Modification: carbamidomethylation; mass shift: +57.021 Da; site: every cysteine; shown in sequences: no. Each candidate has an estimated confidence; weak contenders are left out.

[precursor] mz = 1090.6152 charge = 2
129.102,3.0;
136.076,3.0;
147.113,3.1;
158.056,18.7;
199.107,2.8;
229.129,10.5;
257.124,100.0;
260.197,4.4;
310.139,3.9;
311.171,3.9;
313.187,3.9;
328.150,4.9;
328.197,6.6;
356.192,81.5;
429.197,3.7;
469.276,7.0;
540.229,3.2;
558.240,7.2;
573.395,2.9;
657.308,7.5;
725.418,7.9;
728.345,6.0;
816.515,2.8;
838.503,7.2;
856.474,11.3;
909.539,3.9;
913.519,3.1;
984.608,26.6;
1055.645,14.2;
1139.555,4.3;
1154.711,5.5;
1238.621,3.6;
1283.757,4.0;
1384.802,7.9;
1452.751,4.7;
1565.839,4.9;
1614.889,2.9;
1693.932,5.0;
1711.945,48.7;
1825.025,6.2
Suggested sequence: (carb)-NVVLPTETEVAPAKDVTLLK (confident)
Modifications: carbamylation on the N-terminus; Chemical formula: C97H166N24O32; Mass error: +2.7 ppm; Explained intensity: 87%; Source protein: Microtubule-associated protein 4 (MAP4, P27816); Species: Homo sapiens; Precursor neutral mass: 2179.216 Da; Stretches of unproven order: T6-E7, P12-A13, K14-D15, V16-L18
Matched peaks: 129.102 is y(1)-H2O, 147.113 is y(1), 158.056 is b(1), 199.107 is internal-PT, 229.129 is a(2), 257.124 is b(2), 260.197 is y(2), 310.139 is internal-PTE-H2O, 328.150 is internal-PTE, 328.197 is a(3), 356.192 is b(3), 429.197 is internal-PTET, 469.276 is b(4), 558.240 is internal-PTETE, 573.395 is y(5), 657.308 is internal-PTETEV, 816.515 is y(7), 856.474 is y(16)(2+), 984.608 is y(9), 1055.645 is y(10), 1154.711 is y(11), 1283.757 is y(12), 1384.802 is y(13), 1614.889 is y(15), 1693.932 is y(16)-H2O, 1711.945 is y(16), 1825.025 is y(17)

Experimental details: The sample was taken from Homo sapiens. Sample details: clinical group: histologically normal; time: fetal; material: testis; extract: basic reversed-phase peptide fractionation; method: basic reversed-phase fractionation, LTQ Orbitrap Elite; fraction: 06. Proteins were subjected to digestion with trypsin. Fragmentation method: HCD.